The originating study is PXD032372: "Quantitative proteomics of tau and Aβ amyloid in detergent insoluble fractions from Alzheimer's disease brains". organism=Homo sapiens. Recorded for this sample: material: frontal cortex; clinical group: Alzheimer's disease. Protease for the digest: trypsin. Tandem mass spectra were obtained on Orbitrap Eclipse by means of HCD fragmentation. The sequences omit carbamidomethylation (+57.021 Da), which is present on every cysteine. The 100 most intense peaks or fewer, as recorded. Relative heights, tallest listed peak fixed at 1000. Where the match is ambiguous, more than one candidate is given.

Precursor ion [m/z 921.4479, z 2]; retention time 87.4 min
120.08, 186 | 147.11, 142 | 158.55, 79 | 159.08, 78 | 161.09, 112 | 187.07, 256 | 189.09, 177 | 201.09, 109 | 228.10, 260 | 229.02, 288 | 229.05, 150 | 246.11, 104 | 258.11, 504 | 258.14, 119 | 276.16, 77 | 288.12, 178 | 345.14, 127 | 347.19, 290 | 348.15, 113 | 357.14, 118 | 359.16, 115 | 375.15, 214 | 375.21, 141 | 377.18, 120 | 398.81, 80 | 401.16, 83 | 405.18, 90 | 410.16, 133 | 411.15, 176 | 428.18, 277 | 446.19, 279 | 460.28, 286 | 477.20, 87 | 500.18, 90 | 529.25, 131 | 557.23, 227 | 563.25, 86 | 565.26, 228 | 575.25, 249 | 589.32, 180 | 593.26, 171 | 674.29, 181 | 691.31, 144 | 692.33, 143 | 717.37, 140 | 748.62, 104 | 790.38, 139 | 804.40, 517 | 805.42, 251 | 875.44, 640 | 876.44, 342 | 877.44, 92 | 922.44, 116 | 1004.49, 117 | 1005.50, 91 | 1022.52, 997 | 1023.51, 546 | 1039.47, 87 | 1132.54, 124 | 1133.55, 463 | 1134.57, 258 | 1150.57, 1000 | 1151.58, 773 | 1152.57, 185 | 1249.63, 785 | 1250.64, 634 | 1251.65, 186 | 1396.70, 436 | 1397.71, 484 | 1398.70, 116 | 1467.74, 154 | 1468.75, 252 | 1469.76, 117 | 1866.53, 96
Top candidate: STGEAFVQFASQEIAEK
Probability: 99%
Calculated mass: 1840.8843 Da
Precursor error: -1.7 ppm
Matched intensity: 78%
Bonds covered: 15 of 16
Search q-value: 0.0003
Order taken from the database: S1-T2
Annotated peaks: 120.08 [immonium F], 147.11 [y1], 159.08 [internal TG], 161.09 [a2], 187.07 [internal GE], 189.09 [b2], 201.09 [internal EA], 228.10 [b3-H2O], 246.11 [b3], 258.11 [internal QE], 258.14 [y2-H2O], 276.16 [y2], 288.12 [internal TGE], 347.19 [y3], 348.15 [internal EAF], 357.14 [b4-H2O], 359.16 [internal TGEA], 375.15 [b4], 375.21 [internal FVQ], 405.18 [internal GEAF], 428.18 [b5-H2O], 446.19 [b5], 460.28 [y4], 565.26 [a6], 575.25 [b6-H2O], 589.32 [y5], 593.26 [b6], 692.33 [b7], 717.37 [y6], 790.38 [y14-NH3^2+], 804.40 [y7], 875.44 [y8], 876.44 [y8 isotope], 877.44 [y8 2nd isotope], 1004.49 [y9-H2O], 1005.50 [y9-H2O isotope], 1022.52 [y9], 1023.51 [y9 isotope], 1133.55 [y10-NH3], 1150.57 [y10], 1151.58 [y10 isotope], 1152.57 [y10 2nd isotope], 1249.63 [y11], 1250.64 [y11 isotope], 1251.65 [y11 2nd isotope], 1396.70 [y12], 1467.74 [y13], 1468.75 [y13 isotope], 1469.76 [y13 2nd isotope]